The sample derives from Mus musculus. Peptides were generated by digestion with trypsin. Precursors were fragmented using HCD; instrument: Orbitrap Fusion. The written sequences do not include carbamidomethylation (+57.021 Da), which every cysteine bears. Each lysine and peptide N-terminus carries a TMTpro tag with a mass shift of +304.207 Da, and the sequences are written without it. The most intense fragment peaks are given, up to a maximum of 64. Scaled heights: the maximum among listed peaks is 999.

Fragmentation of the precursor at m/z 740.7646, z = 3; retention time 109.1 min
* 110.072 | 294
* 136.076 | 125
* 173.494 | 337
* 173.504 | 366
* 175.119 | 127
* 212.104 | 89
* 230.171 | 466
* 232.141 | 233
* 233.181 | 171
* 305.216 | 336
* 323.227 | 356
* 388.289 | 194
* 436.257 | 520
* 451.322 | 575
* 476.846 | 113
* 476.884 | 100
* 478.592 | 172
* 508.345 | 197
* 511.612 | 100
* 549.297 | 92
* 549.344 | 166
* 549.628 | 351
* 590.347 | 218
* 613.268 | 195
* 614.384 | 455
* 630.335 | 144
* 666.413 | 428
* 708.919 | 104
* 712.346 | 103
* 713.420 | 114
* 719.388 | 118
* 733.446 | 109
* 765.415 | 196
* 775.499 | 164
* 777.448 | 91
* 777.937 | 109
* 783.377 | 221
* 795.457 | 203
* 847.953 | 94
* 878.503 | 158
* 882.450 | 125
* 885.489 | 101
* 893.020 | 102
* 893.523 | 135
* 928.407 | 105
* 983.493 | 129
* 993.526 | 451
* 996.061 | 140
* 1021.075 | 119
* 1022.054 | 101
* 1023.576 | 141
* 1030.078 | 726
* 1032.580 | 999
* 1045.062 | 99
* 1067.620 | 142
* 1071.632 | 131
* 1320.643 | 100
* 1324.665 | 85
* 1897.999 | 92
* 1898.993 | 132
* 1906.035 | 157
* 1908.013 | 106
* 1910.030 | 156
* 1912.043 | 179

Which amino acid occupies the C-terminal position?
Residue: lysine (K).

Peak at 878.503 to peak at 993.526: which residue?
The interval measures 115.023 and matches aspartate (D), residue mass 115.027.

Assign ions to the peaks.
  451.322 y1
  436.257 b1
  614.384 y6^2+
  993.526 b6
  666.413 y4
  305.216 cleaved tag
  795.457 y5
  508.345 y2
  765.415 b4
  549.344 b2
  878.503 b5
  893.523 y11^2+ isotope
  713.420 b7^2+
  777.937 b8^2+
  893.020 y11^2+
  885.489 b11^2+
  777.448 y5-H2O

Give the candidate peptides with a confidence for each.
MISEIDKEGTGK, 0.99